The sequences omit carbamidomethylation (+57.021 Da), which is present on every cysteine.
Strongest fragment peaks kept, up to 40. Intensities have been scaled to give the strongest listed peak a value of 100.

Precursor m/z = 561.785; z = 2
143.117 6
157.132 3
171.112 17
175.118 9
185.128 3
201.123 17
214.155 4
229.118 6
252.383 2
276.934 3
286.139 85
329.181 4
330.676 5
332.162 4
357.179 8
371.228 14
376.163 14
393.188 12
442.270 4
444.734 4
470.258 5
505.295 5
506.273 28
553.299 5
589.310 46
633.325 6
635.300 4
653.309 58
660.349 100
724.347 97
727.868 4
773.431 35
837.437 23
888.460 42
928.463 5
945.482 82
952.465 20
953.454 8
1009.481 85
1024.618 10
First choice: LGDLAM(ox)IW(diox)R
Chance of being right: 90%
Share of listed intensity explained: 92%
Measured neutral mass: 1121.555 Da
Order not shown by the fragments: none
Peak annotations:
mz,ion
143.117,a2
157.132,LA-CO internal
171.112,b2
175.118,y1
185.128,LA internal
201.123,DL-CO internal
229.118,DL internal
286.139,b3
332.162,IW(diox) internal
357.179,GDLA internal
376.163,y2-NH3
393.188,y2
442.270,a5
470.258,b5
506.273,y3
553.299,b6-CH4SO
589.310,y4-CH4SO
635.300,y4-H2O
653.309,y4
660.349,y5-CH4SO
724.347,y5
773.431,y6-CH4SO
837.437,y6
888.460,y7-CH4SO
945.482,y8-CH4SO
952.465,y7
1009.481,y8

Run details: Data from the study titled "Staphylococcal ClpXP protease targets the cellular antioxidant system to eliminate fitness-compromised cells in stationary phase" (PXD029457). The sample was obtained from Staphylococcus aureus. Cleaved with trypsin. The peptides were measured on Orbitrap Fusion Lumos.